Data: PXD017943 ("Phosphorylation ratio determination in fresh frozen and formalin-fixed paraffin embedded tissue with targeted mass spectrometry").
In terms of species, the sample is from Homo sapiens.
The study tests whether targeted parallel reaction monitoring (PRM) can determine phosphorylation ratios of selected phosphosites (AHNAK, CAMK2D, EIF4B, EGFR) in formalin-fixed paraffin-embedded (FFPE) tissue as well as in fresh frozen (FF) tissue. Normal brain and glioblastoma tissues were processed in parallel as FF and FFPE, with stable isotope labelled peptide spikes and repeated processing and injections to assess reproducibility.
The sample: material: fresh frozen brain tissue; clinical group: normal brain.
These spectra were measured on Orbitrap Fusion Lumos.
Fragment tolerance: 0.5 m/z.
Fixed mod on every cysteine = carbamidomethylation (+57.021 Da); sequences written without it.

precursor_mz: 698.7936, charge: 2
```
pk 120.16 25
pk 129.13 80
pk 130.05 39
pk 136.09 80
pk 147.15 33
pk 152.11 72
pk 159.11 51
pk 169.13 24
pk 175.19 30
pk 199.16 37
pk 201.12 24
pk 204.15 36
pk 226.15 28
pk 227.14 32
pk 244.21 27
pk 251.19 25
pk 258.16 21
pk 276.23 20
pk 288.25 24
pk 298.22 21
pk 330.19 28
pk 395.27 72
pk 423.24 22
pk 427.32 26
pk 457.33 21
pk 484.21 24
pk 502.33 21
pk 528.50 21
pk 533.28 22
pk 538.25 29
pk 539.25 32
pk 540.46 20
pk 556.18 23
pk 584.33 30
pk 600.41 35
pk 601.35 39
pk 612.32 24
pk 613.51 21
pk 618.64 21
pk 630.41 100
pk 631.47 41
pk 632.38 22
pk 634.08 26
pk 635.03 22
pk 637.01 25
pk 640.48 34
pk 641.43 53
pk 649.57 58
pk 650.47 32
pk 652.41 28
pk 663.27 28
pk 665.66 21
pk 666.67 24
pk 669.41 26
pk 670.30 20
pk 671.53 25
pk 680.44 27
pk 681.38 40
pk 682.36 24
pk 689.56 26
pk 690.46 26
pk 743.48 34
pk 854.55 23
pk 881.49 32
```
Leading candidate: WGS(+79.97)NELPAEEGK
P(correct): 99%
Molecular formula: C57H86N15O24P
Theoretical neutral mass: 1395.5708 Da
Share of listed intensity explained: 28%
Bonds covered: 6 of 11
Source protein: Sarcoplasmic/endoplasmic reticulum calcium ATPase 2 (ATP2A2, P16615)
Protein positions: 36-47
Neutral mass: 1395.573 Da
Order taken from the database: W1-G2, S3-E5, A8-E10
Peak labels:
  630.41 y6
  129.13 y1-H2O
  649.57 parent-H3PO4++
  631.47 y6 M+1
  204.15 y2
  743.48 y7
  147.15 y1
  226.15 b2-H2O
  244.21 b2
  669.41 b6-H3PO4
  427.32 b4-H3PO4
  612.32 y6-H2O
  556.18 b5-H3PO4
  533.28 y5
  528.50 y10-H3PO4++